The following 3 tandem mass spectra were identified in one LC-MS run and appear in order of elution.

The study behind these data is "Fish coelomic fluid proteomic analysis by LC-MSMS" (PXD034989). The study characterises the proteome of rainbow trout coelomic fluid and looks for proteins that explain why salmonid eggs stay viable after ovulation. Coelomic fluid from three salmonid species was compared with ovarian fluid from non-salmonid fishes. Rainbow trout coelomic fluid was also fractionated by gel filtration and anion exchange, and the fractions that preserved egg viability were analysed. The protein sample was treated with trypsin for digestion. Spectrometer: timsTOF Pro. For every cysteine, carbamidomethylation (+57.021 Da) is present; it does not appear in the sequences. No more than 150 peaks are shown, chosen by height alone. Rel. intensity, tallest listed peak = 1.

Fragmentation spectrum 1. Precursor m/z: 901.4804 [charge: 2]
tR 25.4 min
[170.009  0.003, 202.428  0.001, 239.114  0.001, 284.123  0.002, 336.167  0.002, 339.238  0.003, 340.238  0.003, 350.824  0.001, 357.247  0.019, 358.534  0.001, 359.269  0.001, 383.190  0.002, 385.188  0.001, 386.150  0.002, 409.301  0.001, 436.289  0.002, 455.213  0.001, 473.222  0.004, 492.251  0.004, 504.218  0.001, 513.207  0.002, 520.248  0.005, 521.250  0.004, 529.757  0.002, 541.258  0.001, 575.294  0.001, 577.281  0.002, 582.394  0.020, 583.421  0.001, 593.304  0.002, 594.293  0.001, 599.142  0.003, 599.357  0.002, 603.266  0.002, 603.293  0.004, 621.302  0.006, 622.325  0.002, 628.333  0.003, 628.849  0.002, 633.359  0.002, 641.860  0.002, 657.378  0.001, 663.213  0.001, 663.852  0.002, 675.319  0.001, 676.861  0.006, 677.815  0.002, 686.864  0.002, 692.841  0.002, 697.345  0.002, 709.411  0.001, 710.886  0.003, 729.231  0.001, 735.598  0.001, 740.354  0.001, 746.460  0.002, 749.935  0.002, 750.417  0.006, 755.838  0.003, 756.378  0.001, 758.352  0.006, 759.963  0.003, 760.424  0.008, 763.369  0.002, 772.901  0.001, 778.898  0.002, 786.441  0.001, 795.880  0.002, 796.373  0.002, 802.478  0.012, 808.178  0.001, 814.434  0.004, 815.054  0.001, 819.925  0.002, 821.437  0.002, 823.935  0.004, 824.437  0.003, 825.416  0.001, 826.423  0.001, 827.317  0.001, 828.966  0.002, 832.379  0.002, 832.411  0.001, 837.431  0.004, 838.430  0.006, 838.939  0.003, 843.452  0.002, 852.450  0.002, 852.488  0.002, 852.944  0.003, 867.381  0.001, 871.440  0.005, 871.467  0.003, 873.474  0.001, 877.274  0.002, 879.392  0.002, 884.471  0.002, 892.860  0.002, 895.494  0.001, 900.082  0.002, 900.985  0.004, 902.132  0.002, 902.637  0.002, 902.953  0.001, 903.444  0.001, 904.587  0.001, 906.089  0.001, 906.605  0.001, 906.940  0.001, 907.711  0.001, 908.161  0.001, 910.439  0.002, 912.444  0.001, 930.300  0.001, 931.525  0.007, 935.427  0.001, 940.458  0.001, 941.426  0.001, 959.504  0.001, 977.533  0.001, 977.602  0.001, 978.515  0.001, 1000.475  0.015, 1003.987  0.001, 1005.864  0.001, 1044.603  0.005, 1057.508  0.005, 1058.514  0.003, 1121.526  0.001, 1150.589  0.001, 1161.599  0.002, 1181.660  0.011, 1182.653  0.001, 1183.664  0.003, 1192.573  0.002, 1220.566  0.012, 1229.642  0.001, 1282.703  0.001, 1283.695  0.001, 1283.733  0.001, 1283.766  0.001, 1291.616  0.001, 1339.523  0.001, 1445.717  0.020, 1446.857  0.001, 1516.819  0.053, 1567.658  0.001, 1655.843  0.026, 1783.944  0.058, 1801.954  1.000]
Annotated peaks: y(3)-H2O (339.238) | y(3) (357.247) | b(4) (383.190) | a(5) (492.251) | b(5) (520.248) | y(5) (582.394) | a(6) (593.304) | b(6) (621.302) | y(11)²⁺ (641.860) | b(7) (758.352) | b(14)-NH3²⁺ (763.369) | y(7) (802.478) | y(14)-H2O²⁺ (814.434) | b(8) (871.440) | y(8) (931.525) | b(9) (1000.475) | y(9) (1044.603) | b(10) (1057.508) | b(10) M+1 (1058.514) | y(10) (1181.660) | y(10) M+1 (1182.653) | a(11) (1192.573) | b(11) (1220.566) | y(11) (1282.703) | b(13) (1445.717) | y(13) (1516.819) | b(15) (1655.843) | p (1801.954)
Best hit: VGEPHTHLEGYPKPLK
Estimated confidence: 90%
Alternative assignments: none close
Molecular formula: C83H128N22O23; Backbone bonds with an ion: 11 of 15; Order taken from the database: V1-E3, P12-K13, P14-L15

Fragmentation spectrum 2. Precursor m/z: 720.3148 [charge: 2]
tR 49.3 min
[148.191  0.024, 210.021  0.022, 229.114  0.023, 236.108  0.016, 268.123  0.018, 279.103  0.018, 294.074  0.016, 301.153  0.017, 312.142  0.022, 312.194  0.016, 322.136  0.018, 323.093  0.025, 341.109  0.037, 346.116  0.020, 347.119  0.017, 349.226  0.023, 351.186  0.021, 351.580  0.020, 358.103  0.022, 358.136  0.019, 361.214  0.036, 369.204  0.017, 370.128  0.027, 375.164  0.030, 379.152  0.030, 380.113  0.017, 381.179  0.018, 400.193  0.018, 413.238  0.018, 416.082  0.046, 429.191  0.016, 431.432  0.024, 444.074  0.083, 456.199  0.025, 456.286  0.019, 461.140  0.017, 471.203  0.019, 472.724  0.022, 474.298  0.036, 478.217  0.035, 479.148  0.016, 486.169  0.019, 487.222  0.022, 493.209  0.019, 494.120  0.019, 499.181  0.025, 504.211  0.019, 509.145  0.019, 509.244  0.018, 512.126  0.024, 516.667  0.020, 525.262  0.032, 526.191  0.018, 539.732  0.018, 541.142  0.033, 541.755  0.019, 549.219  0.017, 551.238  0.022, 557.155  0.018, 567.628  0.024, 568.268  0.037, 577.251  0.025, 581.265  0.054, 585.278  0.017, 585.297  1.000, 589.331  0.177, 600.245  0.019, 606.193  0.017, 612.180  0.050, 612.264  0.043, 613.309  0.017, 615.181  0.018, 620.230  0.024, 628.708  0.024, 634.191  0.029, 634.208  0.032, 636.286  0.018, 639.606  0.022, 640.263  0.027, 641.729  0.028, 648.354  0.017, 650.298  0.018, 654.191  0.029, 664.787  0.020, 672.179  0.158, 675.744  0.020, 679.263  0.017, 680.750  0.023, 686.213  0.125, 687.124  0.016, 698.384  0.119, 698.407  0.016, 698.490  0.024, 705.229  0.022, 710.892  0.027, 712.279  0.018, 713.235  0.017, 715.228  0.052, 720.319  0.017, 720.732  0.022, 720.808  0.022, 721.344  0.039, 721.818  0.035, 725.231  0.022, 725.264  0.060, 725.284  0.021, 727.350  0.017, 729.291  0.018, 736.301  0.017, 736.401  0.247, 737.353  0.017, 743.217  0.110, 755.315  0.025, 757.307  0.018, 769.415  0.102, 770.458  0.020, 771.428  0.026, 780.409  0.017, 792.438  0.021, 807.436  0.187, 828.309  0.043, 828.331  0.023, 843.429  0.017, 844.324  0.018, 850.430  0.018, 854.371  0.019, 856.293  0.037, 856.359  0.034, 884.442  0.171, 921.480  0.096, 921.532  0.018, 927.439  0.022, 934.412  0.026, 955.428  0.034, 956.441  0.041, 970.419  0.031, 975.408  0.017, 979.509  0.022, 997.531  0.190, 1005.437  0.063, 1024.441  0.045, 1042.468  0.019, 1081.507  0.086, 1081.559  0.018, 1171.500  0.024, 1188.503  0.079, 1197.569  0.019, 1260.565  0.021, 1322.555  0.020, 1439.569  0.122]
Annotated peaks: b(3)-H2O (341.109) | y(3) (361.214) | y(4)-H2O (456.286) | y(4) (474.298) | y(5) (589.331) | b(5)-H2O (615.181) | b(6)-H2O (686.213) | p²⁺ (720.319) | y(6) (736.401) | y(7) (807.436) | y(8) (921.480) | y(9) (1081.507)
Best hit: ENDCNAFDLSVR
Estimated confidence: 99%
Alternative assignments: none close
Molecular formula: C58H90N18O23S; Backbone bonds with an ion: 7 of 11; Order taken from the database: E1-D3, S10-R12

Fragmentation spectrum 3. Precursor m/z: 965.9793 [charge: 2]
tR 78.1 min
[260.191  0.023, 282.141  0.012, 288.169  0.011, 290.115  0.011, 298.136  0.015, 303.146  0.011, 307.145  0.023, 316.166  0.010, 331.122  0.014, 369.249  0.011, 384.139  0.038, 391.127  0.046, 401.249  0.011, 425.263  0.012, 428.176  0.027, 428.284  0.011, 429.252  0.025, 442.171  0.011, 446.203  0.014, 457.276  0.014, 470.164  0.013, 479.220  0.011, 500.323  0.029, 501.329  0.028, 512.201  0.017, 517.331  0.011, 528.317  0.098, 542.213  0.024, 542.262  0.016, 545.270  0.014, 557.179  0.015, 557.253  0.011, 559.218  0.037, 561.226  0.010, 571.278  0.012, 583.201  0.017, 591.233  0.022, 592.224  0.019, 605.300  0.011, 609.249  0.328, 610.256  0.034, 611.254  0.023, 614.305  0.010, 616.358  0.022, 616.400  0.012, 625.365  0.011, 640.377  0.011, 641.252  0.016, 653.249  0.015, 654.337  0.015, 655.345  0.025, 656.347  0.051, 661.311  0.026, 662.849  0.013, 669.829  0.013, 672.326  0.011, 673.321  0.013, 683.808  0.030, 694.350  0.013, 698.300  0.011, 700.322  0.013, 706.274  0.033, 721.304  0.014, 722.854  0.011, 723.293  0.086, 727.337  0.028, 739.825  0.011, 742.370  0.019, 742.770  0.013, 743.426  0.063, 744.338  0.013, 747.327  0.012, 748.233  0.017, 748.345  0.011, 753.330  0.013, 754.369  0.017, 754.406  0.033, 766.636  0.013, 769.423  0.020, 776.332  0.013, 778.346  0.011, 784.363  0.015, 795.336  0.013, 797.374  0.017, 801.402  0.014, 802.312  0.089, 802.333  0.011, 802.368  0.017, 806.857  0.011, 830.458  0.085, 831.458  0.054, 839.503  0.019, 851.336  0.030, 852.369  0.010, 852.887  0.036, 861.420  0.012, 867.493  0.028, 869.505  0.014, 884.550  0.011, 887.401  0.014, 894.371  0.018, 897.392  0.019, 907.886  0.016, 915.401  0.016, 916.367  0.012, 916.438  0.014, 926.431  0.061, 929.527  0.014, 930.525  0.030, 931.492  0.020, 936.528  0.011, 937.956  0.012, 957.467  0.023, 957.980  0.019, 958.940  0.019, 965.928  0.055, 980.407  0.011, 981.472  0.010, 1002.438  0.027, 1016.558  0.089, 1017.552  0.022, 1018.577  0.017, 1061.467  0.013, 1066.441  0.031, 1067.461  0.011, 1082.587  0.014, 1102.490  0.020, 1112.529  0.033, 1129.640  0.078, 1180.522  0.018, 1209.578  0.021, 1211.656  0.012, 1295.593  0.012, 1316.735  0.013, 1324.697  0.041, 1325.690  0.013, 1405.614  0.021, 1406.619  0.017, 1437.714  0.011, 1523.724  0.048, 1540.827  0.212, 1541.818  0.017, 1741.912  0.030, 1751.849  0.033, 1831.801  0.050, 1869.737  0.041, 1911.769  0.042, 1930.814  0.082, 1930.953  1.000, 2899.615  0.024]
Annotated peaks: b(4) (391.127) | b(5)-H2O (470.164) | y(5) (517.331) | b(6) (559.218) | y(7) (743.426) | b(8) (802.312) | y(8) (830.458) | y(8) M+1 (831.458) | a(9) (887.401) | b(9)-H2O (897.392) | b(9) (915.401) | y(9) (929.527) | p-NH3²⁺ (957.467) | b(10) (1002.438) | y(10) (1016.558) | y(10) M+1 (1017.552) | y(11) (1129.640) | y(15) (1540.827) | y(15) M+1 (1541.818) | p (1930.953)
Best hit: MGSDPAGWLSVSPETGVIK
Estimated confidence: 90%
Alternative assignments: none close
Molecular formula: C85H135N21O28S; Backbone bonds with an ion: 8 of 18; Order taken from the database: M1-D4, P5-A6, G7-W8, P13-E14, T15-K19